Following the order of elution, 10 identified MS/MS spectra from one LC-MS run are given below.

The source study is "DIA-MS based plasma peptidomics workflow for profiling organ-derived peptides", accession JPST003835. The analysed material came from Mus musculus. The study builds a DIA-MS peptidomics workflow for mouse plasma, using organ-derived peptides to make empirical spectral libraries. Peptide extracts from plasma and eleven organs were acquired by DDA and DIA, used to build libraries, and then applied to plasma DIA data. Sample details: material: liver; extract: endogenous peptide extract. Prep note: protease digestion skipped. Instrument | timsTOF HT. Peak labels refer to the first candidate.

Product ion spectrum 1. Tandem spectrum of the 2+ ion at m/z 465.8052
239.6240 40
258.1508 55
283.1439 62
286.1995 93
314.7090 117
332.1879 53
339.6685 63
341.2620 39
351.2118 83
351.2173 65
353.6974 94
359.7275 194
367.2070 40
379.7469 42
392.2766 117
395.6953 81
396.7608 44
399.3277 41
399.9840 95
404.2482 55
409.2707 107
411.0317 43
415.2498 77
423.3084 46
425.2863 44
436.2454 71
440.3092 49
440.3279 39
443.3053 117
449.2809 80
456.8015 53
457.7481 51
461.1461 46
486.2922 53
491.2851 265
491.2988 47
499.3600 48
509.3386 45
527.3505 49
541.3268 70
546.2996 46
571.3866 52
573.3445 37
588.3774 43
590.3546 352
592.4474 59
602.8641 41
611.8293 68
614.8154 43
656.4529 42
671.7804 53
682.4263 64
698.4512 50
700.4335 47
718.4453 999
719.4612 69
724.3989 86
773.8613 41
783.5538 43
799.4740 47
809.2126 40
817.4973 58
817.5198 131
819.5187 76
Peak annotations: 718.4453 = y6; 590.3546 = y5; 491.2851 = y4; 359.7275 = y6²⁺; 817.5198 = y7; 392.2766 = b7²⁺; 351.2118 = y6-NH3²⁺; 404.2482 = y3; 456.8015 = precursor-H2O²⁺; 527.3505 = b5; 499.3600 = a5; 700.4335 = y6-H2O; 509.3386 = b5-H2O; 783.5538 = b7; 440.3279 = b4
What it could be:
  IVKVSKKE - near certain, 99%
Formula: C42H79N11O12; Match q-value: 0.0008; From protein: ATP synthase F(1) complex subunit epsilon, mitochondrial (Atp5f1e, P56382); Organism: Mus musculus

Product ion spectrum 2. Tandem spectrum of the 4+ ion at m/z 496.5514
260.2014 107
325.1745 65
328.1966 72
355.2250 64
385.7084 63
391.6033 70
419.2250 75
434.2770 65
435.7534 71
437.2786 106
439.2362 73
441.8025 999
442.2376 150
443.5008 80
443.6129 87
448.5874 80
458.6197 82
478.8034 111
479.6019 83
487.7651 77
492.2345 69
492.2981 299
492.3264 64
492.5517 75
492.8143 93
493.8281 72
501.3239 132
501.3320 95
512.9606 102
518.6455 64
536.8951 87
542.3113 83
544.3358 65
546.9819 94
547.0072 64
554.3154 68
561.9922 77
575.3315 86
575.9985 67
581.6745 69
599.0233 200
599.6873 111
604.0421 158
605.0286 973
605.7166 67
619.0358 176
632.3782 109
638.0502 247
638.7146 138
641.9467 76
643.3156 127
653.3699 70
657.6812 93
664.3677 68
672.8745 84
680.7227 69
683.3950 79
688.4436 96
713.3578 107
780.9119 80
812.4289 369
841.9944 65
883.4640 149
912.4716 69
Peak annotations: 605.0286 = y18³⁺; 812.4289 = b8; 492.2981 = precursor-NH3⁴⁺; 638.0502 = y19³⁺; 442.2376 = b9²⁺; 883.4640 = b9; 501.3239 = y10²⁺; 260.2014 = y2; 437.2786 = y9²⁺; 688.4436 = y7; 492.8143 = y10-NH3²⁺; 575.3315 = b18³⁺; 542.3113 = b17³⁺; 683.3950 = b7; 492.5517 = precursor-NH3⁴⁺ isotope; 434.2770 = y13³⁺; 841.9944 = y17-NH3²⁺; 492.3264 = y10-H2O²⁺
What it could be:
  AVLRGDAEAVKGKGSGKVLK - near certain, 99%
Formula: C86H155N27O26; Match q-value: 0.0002; From protein: Legumain (Lgmn, O89017); Organism: Mus musculus

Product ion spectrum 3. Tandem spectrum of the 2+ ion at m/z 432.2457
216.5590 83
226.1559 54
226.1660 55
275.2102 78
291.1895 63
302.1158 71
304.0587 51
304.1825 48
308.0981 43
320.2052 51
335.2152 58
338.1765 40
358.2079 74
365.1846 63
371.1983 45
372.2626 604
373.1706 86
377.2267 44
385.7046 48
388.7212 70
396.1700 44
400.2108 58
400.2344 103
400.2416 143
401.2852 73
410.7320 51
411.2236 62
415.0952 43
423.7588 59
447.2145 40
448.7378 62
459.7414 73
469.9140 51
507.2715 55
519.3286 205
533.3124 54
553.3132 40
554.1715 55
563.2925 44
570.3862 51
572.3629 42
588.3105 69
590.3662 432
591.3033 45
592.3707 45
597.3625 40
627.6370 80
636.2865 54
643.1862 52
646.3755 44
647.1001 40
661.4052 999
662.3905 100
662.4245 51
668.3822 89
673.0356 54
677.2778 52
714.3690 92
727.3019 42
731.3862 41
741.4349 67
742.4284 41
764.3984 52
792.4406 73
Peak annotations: 661.4052 = y6; 372.2626 = y3; 590.3662 = y5; 519.3286 = y4; 275.2102 = y2; 792.4406 = y7; 226.1559 = int(PK)
What it could be:
  AMAAFPKK - near certain, 99%
Formula: C40H66N10O9S; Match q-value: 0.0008; From protein: Cytochrome c oxidase subunit 7A2, mitochondrial (Cox7a2, P48771); Organism: Mus musculus

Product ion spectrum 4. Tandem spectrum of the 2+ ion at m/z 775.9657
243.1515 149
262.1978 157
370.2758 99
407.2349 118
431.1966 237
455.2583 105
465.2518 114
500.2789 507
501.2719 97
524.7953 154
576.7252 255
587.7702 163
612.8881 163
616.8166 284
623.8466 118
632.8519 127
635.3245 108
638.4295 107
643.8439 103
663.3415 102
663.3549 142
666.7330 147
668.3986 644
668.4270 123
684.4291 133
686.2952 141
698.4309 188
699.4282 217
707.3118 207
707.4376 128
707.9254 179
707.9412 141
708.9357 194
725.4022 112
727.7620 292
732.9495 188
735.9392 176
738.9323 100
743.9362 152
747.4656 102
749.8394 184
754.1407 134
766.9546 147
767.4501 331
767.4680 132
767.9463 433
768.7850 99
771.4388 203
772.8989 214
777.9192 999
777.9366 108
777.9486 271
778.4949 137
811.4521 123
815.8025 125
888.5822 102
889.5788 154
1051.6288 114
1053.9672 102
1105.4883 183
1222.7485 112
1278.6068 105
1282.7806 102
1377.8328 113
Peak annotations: 668.3986 = y11²⁺; 500.2789 = b5; 767.9463 = precursor-NH3²⁺ isotope; 767.4501 = precursor-NH3²⁺; 698.4309 = b12²⁺; 766.9546 = precursor-H2O²⁺; 1051.6288 = y8; 1377.8328 = b12-H2O; 638.4295 = y5; 663.3415 = b6; 888.5822 = y7; 1282.7806 = b11
What it could be:
  SKNGIYLHLKKLH - near certain, 99%
Formula: C72H119N21O17; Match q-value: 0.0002

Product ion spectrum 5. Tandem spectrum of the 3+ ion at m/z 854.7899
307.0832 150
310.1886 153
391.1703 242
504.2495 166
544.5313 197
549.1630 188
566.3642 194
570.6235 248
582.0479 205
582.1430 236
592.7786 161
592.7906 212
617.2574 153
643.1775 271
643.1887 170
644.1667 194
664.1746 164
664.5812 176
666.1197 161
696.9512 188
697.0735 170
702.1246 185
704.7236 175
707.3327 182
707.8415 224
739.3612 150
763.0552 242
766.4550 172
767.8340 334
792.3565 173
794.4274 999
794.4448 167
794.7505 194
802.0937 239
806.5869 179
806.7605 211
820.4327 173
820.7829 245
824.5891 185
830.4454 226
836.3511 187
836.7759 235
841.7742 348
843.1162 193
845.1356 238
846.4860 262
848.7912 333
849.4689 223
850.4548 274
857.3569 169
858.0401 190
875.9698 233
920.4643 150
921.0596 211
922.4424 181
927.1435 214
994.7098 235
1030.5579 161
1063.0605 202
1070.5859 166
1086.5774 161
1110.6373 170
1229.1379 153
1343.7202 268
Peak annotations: 848.7912 = precursor-H2O³⁺; 802.0937 = y20³⁺; 1063.0605 = b19²⁺; 566.3642 = y4; 792.3565 = b8; 820.4327 = b15²⁺; 592.7786 = b11²⁺; 1030.5579 = y17²⁺; 1086.5774 = y18-NH3²⁺; 920.4643 = b9
What it could be:
  GTSKESAMKTYVEKVDELKKKY - very likely, 90%
Formula: C113H188N28O37S; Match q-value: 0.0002; From protein: Acyl-CoA-binding protein (Dbi, P31786); Organism: Mus musculus

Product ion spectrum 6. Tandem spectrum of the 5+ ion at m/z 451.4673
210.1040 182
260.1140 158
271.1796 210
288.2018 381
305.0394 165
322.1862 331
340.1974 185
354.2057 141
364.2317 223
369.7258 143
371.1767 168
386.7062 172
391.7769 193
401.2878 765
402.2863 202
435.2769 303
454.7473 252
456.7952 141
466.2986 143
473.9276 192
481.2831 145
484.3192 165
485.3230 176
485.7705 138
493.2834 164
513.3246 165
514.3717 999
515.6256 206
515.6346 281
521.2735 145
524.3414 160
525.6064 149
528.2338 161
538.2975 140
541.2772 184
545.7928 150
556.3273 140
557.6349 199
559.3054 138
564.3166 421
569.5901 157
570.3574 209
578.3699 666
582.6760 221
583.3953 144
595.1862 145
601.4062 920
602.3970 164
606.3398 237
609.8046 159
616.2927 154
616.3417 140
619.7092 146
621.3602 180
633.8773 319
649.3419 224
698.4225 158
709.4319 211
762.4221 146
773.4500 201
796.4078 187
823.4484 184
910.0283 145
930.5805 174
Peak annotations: 514.3717 = y4; 601.4062 = y5; 401.2878 = y3; 578.3699 = y10²⁺; 564.3166 = b5; 288.2018 = y2; 322.1862 = b3; 633.8773 = y11-NH3²⁺; 435.2769 = b4; 271.1796 = y2-NH3; 340.1974 = int(PKN); 541.2772 = b9-NH3²⁺; 823.4484 = b7; 930.5805 = y8; 484.3192 = int(LIEK); 910.0283 = y15²⁺; 583.3953 = y5-H2O; 485.7705 = b8²⁺
What it could be:
  AHLIEKMFQPKNSKSLLLR - near certain, 99%
Formula: C102H173N29O26S; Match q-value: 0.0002; From protein: Methylmalonyl-CoA mutase, mitochondrial (Mmut, P16332); Organism: Mus musculus

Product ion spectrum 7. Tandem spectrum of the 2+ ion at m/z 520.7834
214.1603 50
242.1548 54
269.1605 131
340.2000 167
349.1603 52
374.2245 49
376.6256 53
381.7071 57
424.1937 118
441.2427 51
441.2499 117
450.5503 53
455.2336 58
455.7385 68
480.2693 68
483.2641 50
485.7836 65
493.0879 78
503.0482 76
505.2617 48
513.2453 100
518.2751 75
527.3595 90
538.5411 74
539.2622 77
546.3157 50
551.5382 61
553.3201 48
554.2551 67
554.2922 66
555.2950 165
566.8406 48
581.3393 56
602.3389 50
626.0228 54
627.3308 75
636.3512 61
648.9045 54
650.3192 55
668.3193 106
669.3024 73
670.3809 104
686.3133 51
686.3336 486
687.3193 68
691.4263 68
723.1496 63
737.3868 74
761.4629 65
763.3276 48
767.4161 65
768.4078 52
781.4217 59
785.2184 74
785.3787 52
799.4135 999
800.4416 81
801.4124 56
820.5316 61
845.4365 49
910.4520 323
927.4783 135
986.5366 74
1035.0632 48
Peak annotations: 799.4135 = y7; 686.3336 = y6; 910.4520 = y8-NH3; 340.2000 = y3; 555.2950 = y5; 927.4783 = y8; 269.1605 = y2; 424.1937 = int(NTAH); 668.3193 = y6-H2O; 669.3024 = y6-NH3; 455.2336 = b8²⁺; 441.2427 = y4
What it could be:
  IQLMNTAHL - near certain, 99%
Formula: C45H77N13O13S; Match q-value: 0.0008; From protein: Peroxisomal carnitine O-octanoyltransferase (Crot, Q9DC50); Organism: Mus musculus

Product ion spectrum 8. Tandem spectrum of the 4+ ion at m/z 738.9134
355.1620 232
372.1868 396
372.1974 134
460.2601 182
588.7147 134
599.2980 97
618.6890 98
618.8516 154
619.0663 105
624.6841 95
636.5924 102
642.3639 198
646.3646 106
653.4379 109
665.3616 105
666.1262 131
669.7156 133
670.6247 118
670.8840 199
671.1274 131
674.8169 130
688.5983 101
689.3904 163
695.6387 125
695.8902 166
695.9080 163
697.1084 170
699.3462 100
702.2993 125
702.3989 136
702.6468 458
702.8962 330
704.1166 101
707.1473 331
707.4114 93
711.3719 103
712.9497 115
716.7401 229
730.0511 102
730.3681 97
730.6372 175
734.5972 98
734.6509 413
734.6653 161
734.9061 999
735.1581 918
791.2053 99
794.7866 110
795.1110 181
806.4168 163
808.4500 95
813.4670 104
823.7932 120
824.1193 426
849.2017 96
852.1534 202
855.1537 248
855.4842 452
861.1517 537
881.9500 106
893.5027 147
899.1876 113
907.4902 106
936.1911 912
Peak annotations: 734.9061 = precursor-NH3⁴⁺ isotope; 735.1581 = precursor-NH3⁴⁺ 2nd isotope; 936.1911 = b23³⁺; 861.1517 = b21³⁺; 734.6509 = precursor-NH3⁴⁺; 372.1868 = y3; 355.1620 = y3-NH3; 460.2601 = b4; 806.4168 = y7; 893.5027 = b22³⁺
What it could be:
  TMKVKTPWELKWTKIYLPHSLPQQ - very likely, 90%
Formula: C140H218N34O34S; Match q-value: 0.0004; From protein: ATP synthase F(0) complex subunit 8 (Mtatp8, P03930); Organism: Mus musculus

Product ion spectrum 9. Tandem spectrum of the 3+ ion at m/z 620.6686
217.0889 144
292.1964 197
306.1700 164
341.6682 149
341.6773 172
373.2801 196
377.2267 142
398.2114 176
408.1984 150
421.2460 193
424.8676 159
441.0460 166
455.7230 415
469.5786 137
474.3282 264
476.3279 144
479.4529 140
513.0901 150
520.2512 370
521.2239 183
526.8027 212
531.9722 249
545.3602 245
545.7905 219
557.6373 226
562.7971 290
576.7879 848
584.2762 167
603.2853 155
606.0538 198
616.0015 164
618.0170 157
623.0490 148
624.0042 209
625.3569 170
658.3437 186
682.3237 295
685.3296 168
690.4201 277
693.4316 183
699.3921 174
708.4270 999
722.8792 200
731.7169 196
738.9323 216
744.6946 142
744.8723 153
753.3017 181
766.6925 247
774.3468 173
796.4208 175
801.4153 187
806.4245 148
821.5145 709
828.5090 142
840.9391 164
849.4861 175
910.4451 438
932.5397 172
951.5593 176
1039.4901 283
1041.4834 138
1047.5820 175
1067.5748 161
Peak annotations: 708.4270 = y6; 576.7879 = b9²⁺; 821.5145 = y7; 910.4451 = b7; 455.7230 = b7²⁺; 520.2512 = b8²⁺; 682.3237 = b5; 1039.4901 = b8; 690.4201 = y6-H2O; 474.3282 = y4; 545.3602 = y5; 373.2801 = y3; 521.2239 = int(DELY); 398.2114 = b6²⁺; 1047.5820 = y9-H2O; 932.5397 = y8-H2O; 685.3296 = b11-NH3²⁺; 341.6682 = b5²⁺
What it could be:
  YFRSQIDELYATIKI - near certain, 99%
Formula: C87H134N20O25; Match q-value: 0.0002; From protein: Long-chain-fatty-acid--CoA ligase 1 (Acsl1, P41216); Organism: Mus musculus

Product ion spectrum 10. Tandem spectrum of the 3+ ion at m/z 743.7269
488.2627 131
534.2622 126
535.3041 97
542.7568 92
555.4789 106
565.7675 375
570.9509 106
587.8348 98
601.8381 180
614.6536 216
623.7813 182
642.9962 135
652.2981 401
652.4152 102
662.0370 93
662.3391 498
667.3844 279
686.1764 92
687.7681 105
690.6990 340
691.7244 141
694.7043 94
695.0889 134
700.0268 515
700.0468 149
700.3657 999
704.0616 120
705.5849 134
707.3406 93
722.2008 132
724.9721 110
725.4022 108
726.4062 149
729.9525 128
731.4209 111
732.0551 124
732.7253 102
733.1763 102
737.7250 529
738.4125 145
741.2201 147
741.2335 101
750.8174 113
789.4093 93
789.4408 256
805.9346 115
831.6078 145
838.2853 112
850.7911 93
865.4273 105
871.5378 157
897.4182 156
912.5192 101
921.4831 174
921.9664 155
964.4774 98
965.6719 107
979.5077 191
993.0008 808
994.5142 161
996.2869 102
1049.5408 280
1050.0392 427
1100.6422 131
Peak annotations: 993.0008 = b19²⁺; 737.7250 = precursor-H2O³⁺; 1050.0392 = b20²⁺ isotope; 652.2981 = b6; 565.7675 = b10²⁺; 1049.5408 = b20²⁺; 667.3844 = y13²⁺; 789.4408 = y15²⁺; 871.5378 = y9; 964.4774 = b18²⁺
What it could be:
  GTSYKDLMPHDLARAALSGLL - very likely, 90%
Formula: C98H161N27O30S; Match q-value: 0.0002; From protein: Trifunctional enzyme subunit beta, mitochondrial (Hadhb, Q99JY0); Organism: Mus musculus